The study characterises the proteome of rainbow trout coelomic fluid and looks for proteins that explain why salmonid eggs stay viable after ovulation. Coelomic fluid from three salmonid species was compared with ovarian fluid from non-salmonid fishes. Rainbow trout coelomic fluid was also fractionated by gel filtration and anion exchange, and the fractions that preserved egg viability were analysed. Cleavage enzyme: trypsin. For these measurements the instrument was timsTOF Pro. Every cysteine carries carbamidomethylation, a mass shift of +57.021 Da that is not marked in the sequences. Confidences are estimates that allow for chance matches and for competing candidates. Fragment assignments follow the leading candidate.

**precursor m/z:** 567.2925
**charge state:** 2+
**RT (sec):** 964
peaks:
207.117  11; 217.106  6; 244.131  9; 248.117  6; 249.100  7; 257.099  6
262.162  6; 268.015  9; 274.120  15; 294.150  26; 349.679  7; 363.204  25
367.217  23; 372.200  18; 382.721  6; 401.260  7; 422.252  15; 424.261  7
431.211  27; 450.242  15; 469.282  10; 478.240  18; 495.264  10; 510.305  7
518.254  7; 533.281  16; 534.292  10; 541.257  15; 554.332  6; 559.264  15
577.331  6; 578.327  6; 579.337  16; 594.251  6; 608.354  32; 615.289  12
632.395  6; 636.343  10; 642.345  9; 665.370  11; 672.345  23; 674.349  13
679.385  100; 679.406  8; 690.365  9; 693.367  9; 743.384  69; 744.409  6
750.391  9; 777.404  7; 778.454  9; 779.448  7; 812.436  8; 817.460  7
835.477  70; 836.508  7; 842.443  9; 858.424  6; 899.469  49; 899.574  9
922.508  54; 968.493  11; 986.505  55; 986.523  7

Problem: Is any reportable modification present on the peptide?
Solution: Yes, the peptide bears oxidation on M9.

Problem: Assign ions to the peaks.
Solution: y(2) at 294.150; y(3) at 431.211; y(4) at 559.264; y(5) at 672.345; y(6) at 743.384; y(6)^2 at 372.200; y(7) at 842.443; y(8) at 899.469; y(8)^2 at 450.242; y(9) at 986.505; y(4)-64 at 495.264; y(4)-18 at 541.257; y(6)-64 at 679.385; y(7)-64 at 778.454; y(8)-64 at 835.477; y(9)-64 at 922.508; y(9)-18 at 968.493; b(3)-18 at 274.120

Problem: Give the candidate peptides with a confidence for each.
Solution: FSGVALQHM[+15.9949]K - confident, 99%

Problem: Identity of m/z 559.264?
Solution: The ion at m/z 559.264 is y(4), corresponding to the last 4 residues (QHMK), charge 1+.

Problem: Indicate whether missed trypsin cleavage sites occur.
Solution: Zero missed sites.